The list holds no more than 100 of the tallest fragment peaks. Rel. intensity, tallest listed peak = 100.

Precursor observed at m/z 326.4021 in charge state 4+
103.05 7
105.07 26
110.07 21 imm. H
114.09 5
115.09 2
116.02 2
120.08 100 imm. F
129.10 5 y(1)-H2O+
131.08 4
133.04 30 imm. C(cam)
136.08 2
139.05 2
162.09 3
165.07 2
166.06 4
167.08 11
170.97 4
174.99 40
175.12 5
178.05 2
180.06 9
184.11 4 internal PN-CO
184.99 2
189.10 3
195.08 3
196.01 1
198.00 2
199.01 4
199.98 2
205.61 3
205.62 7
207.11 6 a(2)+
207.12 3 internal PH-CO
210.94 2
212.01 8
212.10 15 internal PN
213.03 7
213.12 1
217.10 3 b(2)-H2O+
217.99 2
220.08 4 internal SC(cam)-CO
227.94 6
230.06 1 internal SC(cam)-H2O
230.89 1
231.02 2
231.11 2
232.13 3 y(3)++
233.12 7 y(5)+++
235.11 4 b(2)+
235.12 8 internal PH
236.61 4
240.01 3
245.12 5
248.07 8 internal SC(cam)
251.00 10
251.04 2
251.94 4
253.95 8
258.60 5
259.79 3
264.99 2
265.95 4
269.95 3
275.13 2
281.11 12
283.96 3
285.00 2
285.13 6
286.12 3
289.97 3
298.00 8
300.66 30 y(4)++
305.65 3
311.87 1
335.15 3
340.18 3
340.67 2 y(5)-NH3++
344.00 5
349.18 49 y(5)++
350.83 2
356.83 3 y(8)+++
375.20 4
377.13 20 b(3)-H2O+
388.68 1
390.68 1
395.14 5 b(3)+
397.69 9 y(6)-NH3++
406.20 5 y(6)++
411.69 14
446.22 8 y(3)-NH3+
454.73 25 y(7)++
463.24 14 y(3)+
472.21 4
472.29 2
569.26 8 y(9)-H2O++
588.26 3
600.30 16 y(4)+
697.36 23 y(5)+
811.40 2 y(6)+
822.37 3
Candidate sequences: {"FSC(cam)PNPHC(cam)RK": "confident, 99%"}
Calculated mass: 1301.5757 Da; Mass error: +2.7 ppm; Bond coverage: 6 of 9; Source protein: E3 ubiquitin-protein ligase RNF216 (RNF216, Q9NWF9); Organism: Homo sapiens; Measured neutral mass: 1301.579 Da; Residues the ladder does not order: F1-S2, C8-K10

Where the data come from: Sample: Homo sapiens. Enzymatic digestion was performed using trypsin. The fragments were produced by HCD.